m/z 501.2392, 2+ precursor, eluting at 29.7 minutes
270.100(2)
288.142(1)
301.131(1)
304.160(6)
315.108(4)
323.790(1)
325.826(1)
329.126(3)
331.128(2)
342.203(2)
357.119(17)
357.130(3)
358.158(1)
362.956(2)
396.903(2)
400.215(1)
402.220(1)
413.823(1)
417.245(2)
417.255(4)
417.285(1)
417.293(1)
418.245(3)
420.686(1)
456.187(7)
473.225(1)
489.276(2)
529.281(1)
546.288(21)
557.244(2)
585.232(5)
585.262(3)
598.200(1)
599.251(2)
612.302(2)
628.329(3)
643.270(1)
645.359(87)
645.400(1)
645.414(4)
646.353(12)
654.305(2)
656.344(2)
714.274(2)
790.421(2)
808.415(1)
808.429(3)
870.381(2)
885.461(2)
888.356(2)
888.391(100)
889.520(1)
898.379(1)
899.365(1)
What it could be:
1. IY[Phospho]VEIER [99%]
Modifications: phosphorylation on Y2; Error: +0.8 ppm; Intensity explained: 76%; Bond coverage: 5 of 6; Protein: 26S proteasome non-ATPase regulatory subunit 12 (PSMD12, O00232); Neutral mass: 1000.464 Da; Order taken from the database: E6-R7
Interpreted peaks:
y2	304.160
a2	329.126
int. VEI	342.203
b2	357.119
y3-17	400.215
y3	417.245
b3	456.187
y4	546.288
b4	585.232
y5-17	628.329
y5	645.359
y6-18	870.381
y6	888.391

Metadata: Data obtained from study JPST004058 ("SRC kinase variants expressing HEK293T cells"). Derived from Homo sapiens. Sample details: strain: HEK293T; material: cell lysate; extract: TiO2 phosphopeptide enrichment. Cleaved with trypsin.